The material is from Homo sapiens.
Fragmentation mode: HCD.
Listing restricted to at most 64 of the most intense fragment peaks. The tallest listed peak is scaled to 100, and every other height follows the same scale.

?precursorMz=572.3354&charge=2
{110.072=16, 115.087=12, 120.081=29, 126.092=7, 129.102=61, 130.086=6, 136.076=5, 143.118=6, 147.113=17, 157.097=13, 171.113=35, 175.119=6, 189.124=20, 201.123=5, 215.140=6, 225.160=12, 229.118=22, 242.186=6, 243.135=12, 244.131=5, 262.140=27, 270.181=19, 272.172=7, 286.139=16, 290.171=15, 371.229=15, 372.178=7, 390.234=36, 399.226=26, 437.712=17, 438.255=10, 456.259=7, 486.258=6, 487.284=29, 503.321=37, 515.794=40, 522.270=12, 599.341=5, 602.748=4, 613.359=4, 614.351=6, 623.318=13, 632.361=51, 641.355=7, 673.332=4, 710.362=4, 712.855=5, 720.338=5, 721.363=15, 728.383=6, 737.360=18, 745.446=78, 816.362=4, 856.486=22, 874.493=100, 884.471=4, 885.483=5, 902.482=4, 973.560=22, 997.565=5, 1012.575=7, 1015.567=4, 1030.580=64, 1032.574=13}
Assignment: LGVELEIKDK
How sure: 99%
Chemical formula: C51H90N12O17 | Monoisotopic mass: 1142.6547 Da | Precursor error: +1.4 ppm | From protein: NAD-capped RNA hydrolase NUDT12 (NUDT12, Q9BQG2) | Location: 199-208 | Species: Homo sapiens
Fragment annotation: y7 = 874.493 | y6 = 745.446 | y9 = 1030.580 | y1-H2O = 129.102 | y5 = 632.361 | y9++ = 515.794 | y4 = 503.321 | y3 = 390.234 | b2 = 171.113 | y8++ = 487.284 | y2 = 262.140 | b4 = 399.226 | int VE = 229.118 | y8 = 973.560 | y7-H2O = 856.486 | b3 = 270.181 | y1 = 147.113 | int GVE = 286.139 | a4 = 371.229 | int GV = 157.097 | int EL = 243.135 | int ELE = 372.178 | b6 = 641.355 | y9-H2O = 1012.575 | y5-H2O = 614.351 | int EIKD = 486.258 | a3 = 242.186 | a2 = 143.118 | y1-NH3 = 130.086 | int EL-CO = 215.140 | b9 = 997.565 | int VE-CO = 201.123 | y2-H2O = 244.131 | a6 = 613.359